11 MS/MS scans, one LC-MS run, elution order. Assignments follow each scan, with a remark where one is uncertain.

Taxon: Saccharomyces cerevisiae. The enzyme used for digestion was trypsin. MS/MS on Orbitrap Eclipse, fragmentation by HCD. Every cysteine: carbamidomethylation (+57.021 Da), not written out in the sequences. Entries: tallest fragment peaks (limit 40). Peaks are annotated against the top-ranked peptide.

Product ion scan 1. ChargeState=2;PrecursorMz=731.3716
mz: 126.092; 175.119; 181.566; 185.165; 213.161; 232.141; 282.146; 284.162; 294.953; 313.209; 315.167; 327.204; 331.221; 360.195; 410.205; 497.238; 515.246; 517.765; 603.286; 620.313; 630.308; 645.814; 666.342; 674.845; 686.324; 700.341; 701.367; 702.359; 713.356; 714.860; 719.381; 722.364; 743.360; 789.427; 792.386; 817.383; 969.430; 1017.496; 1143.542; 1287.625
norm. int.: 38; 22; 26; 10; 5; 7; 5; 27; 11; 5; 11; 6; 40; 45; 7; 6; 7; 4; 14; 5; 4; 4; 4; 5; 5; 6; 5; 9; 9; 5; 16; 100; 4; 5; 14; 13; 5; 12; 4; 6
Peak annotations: 175.12 [y1] | 331.22 [y2] | 620.31 [y5] | 719.38 [y6] | 360.20 [y6^2+] | 517.77 [y9^2+] | 515.25 [b4] | 743.36 [b6] | 1287.63 [b11] | 313.21 [y2-H2O] | 603.29 [y5-NH3] | 701.37 [y6-H2O] | 702.36 [y6-NH3] | 817.38 [y7-NH3] | 1017.50 [y9-NH3] | 282.15 [b2-H2O] | 410.21 [b3-H2O] | 497.24 [b4-H2O] | 722.36 [p-H2O^2+]
Shortlist: {"AK[+100.0160]QSLDVSSDRR": 0.90}
PTMs: succinylation on K2; Matched intensity: 61%

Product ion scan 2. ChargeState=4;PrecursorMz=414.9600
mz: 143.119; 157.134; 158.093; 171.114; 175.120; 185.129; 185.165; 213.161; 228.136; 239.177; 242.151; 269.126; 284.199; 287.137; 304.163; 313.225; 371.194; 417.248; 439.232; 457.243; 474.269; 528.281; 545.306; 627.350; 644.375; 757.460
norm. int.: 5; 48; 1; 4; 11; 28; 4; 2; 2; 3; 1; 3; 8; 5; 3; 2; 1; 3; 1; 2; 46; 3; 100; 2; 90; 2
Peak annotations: 175.12 [y1] | 417.25 [y3] | 545.31 [y4] | 228.14 [b2] | 158.09 [y1-NH3] | 528.28 [y4-NH3] | 371.19 [int QEI]
Shortlist: {"QVM[+15.9949]MFSATLSQEIR": 0.35, "K[+42.0106]LHYCVSCAIHAR": 0.20, "other": 0.45}
The evidence is split between these peptides.

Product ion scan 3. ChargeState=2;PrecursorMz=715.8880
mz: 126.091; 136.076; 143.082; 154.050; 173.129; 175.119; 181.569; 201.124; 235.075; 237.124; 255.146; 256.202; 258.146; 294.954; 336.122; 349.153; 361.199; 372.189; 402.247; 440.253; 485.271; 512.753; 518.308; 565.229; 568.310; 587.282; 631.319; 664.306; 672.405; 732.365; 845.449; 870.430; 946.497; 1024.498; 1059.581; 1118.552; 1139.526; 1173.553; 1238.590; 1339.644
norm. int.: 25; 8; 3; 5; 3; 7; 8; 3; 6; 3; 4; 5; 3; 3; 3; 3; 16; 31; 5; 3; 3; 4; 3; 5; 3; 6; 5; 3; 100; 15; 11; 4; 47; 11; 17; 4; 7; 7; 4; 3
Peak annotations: 175.12 [y1] | 402.25 [y3] | 631.32 [y5] | 732.37 [y6] | 845.45 [y7] | 946.50 [y8] | 1059.58 [y9] | 372.19 [b3] | 485.27 [b4] | 568.31 [b5-H2O] | 126.09 [Imm-K(ac)-NH3]
Shortlist: {"SNK[+42.0106]ITITNDK[+42.0106]GR": 0.90}
PTMs: acetylation on K3 and acetylation on K10; Matched intensity: 41%

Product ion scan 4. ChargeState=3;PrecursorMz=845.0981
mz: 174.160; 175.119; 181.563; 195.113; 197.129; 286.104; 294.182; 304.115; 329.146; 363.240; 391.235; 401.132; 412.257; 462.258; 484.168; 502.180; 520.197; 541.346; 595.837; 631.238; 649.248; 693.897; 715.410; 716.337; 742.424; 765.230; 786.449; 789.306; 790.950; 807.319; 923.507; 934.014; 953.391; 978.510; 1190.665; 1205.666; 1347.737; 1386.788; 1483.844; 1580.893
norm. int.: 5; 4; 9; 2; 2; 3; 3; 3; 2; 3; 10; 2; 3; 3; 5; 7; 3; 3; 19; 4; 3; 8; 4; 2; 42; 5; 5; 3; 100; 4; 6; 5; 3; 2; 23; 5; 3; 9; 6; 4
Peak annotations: 175.12 [y1] | 541.35 [y4] | 715.41 [y6] | 786.45 [y7] | 923.51 [y8] | 462.26 [y8^2+] | 1190.67 [y10] | 595.84 [y10^2+] | 1386.79 [y12] | 693.90 [y12^2+] | 1483.84 [y13] | 742.42 [y13^2+] | 1580.89 [y14] | 790.95 [y14^2+] | 934.01 [y17^2+] | 304.12 [b3] | 953.39 [b9] | 286.10 [b3-H2O] | 401.13 [b4-H2O] | 502.18 [b5-H2O] | 649.25 [b6-H2O] | 807.32 [b8-H2O] | 195.11 [int PP] | 197.13 [int PV] | 294.18 [int PPV] | 391.24 [int PPPV]
Shortlist: {"ESSDTFSAQPPPVPK[+42.0106]HASSPVK[+42.0106]R": 0.90}
PTMs: acetylation on K15 and acetylation on K22; Matched intensity: 84%

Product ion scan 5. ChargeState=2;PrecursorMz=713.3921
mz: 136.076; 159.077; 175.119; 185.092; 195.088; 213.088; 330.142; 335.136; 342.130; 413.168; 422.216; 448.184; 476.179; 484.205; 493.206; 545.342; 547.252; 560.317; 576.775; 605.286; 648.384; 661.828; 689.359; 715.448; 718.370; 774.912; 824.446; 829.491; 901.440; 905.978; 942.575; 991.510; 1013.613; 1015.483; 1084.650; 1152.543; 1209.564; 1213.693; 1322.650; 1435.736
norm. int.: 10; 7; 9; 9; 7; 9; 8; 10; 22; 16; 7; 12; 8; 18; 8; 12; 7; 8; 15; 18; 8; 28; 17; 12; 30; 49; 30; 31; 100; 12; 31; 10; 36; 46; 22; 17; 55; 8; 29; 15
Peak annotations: 175.12 [y1] | 545.34 [y4] | 715.45 [y5] | 829.49 [y6] | 942.58 [y7] | 1013.61 [y8] | 1084.65 [y9] | 1213.69 [y10] | 213.09 [b2] | 342.13 [b3] | 413.17 [b4] | 484.21 [b5] | 185.09 [a2]
Shortlist: {"DPEAALNK[+42.0106]SLK[+42.0106]R": 0.90}
PTMs: acetylation on K8 and acetylation on K11; Matched intensity: 29%

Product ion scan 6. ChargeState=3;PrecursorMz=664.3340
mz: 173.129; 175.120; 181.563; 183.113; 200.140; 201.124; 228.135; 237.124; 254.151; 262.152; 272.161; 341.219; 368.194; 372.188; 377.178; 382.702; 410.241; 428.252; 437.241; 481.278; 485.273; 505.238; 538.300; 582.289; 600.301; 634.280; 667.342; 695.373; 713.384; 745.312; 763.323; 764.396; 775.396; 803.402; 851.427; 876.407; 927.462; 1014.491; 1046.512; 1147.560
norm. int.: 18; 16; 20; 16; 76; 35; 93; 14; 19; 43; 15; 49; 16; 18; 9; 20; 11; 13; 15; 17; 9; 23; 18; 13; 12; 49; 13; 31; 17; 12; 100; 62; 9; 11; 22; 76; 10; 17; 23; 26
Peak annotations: 175.12 [y1] | 262.15 [y2] | 377.18 [y3] | 505.24 [y4] | 634.28 [y5] | 763.32 [y6] | 876.41 [y7] | 1046.51 [y8] | 1147.56 [y9] | 600.30 [b5] | 713.38 [b6] | 745.31 [y6-H2O] | 582.29 [b5-H2O] | 695.37 [b6-H2O] | 927.46 [b8-H2O] | 201.12 [a2] | 200.14 [int NL-CO] | 228.14 [int NL] | 254.15 [int TK[+42.0106]-H2O] | 272.16 [int TK[+42.0106]] | 372.19 [int SK[+42.0106]N] | 485.27 [int SK[+42.0106]NL]
Shortlist: {"EVSK[+42.0106]NLMTK[+42.0106]LEEQDSR": 0.85, "other": 0.15}
PTMs: acetylation on K4 and acetylation on K9; Matched intensity: 67%

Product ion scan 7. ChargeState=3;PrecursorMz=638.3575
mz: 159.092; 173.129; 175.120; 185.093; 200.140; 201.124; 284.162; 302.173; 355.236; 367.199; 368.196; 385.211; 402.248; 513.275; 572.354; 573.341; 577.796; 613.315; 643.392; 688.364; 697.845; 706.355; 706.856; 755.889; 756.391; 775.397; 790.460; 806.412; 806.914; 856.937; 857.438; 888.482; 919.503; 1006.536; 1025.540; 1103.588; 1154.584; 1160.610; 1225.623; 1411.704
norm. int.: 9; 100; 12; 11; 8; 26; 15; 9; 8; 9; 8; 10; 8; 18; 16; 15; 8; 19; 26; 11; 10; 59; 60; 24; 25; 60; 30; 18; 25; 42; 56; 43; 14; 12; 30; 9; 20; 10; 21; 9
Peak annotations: 175.12 [y1] | 402.25 [y3] | 572.35 [y4] | 643.39 [y5] | 790.46 [y6] | 919.50 [y7] | 1006.54 [y8] | 1103.59 [y9] | 1160.61 [y10] | 200.14 [a2]
Shortlist: {"QVLLEK[+42.0106]GPSEFAK[+42.0106]QVR": 0.85, "other": 0.15}
PTMs: acetylation on K6 and acetylation on K13; Matched intensity: 16%

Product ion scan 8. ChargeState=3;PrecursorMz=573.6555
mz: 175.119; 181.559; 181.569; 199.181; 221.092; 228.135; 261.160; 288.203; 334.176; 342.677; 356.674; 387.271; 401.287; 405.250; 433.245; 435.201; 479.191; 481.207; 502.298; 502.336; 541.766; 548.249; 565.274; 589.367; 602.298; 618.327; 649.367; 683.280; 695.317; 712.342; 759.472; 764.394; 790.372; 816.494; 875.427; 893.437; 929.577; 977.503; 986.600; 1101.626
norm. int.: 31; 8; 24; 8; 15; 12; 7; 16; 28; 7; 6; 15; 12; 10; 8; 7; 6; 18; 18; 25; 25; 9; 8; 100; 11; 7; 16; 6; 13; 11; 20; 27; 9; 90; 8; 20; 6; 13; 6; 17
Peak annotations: 175.12 [y1] | 288.20 [y2] | 401.29 [y3] | 502.34 [y4] | 589.37 [y5] | 759.47 [y6] | 816.49 [y7] | 929.58 [y8] | 986.60 [y9] | 1101.63 [y10] | 221.09 [b2] | 334.18 [b3] | 433.25 [b4] | 618.33 [b6] | 790.37 [b8] | 405.25 [a4] | 228.14 [int GK[+42.0106]]
Shortlist: {"YGLVGQN[+0.9840]GIGK[+42.0106]STLLR": 0.90}
PTMs: deamidation on N7 and acetylation on K11; Matched intensity: 59%

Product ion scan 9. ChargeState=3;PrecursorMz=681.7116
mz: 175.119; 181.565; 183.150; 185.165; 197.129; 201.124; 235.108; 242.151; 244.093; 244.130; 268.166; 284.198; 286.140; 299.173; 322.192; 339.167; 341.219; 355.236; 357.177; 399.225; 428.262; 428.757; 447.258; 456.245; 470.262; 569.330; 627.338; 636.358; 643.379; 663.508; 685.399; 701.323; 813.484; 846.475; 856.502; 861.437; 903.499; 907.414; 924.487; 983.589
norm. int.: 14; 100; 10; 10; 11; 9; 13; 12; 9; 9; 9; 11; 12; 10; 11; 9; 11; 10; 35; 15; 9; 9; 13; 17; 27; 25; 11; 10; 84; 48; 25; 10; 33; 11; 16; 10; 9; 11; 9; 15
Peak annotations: 447.26 [y4] | 643.38 [y6] | 322.19 [y6^2+] | 813.48 [y8] | 983.59 [y9] | 286.14 [b2] | 399.23 [b3] | 627.34 [b5] | 861.44 [b7] | 268.17 [int GIP] | 299.17 [int VAQ] | 341.22 [int K[+42.0106]GI]
Shortlist: {"K[+42.0106]DLLDYAAQK[+42.0106]GIPVAQTK": 0.40, "other": 0.60}

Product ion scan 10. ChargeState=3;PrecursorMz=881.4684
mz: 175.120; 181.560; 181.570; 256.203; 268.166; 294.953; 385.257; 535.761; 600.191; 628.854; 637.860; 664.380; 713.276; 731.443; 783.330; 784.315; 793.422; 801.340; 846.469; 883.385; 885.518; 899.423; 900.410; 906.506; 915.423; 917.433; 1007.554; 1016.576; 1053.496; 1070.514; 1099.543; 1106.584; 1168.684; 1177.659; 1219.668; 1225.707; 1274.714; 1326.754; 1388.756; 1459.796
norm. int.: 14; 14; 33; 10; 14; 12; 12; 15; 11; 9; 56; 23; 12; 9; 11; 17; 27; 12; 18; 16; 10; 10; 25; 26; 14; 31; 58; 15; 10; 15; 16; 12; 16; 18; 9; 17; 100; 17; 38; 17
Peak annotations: 175.12 [y1] | 664.38 [y5] | 793.42 [y6] | 906.51 [y7] | 1007.55 [y8] | 1177.66 [y9] | 1274.71 [y10] | 637.86 [y10^2+] | 1388.76 [y11] | 1459.80 [y12] | 801.34 [b8] | 900.41 [b9] | 1070.51 [b10] | 535.76 [b10^2+] | 628.85 [y10-H2O^2+] | 600.19 [b6-NH3] | 713.28 [b7-NH3] | 783.33 [b8-H2O] | 784.32 [b8-NH3] | 883.39 [b9-NH3] | 1053.50 [b10-NH3] | 268.17 [int PK[+42.0106]]
Shortlist: {"QSDNGDLAVK[+42.0106]LANPK[+42.0106]TLEYQVVR": 0.90}
PTMs: acetylation on K10 and acetylation on K15; Matched intensity: 66%

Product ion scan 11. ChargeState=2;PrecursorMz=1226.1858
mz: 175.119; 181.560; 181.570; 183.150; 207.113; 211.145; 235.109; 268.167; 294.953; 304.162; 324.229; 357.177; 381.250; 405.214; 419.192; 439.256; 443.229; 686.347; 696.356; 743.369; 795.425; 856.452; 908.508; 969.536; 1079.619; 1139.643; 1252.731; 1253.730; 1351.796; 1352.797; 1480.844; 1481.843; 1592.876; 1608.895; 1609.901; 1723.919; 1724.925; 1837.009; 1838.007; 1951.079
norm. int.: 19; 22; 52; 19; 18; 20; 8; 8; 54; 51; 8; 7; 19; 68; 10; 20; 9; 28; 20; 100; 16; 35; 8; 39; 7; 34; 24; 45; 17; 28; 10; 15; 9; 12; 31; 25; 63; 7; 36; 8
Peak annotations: 175.12 [y1] | 304.16 [y2] | 419.19 [y3] | 686.35 [y5] | 743.37 [y6] | 856.45 [y7] | 969.54 [y8] | 1139.64 [y9] | 1252.73 [y10] | 1351.80 [y11] | 1480.84 [y12] | 1608.90 [y13] | 1723.92 [y14] | 1837.01 [y15] | 235.11 [b2] | 405.21 [b3] | 207.11 [a2] | 183.15 [int PI-CO] | 211.15 [int PI] | 268.17 [int K[+42.0106]P] | 324.23 [int PII] | 357.18 [int IDQ] | 381.25 [int K[+42.0106]PI] | 439.26 [int PIID] | 696.36 [int PIIDQE] | 1352.80 [y11 M+1] | 1481.84 [y12 M+1]
Shortlist: {"SFK[+42.0106]PIIDQEVLK[+42.0106]LLGPK[+42.0106]DER": 0.90}
PTMs: acetylation on K3, acetylation on K12 and acetylation on K17; Matched intensity: 65%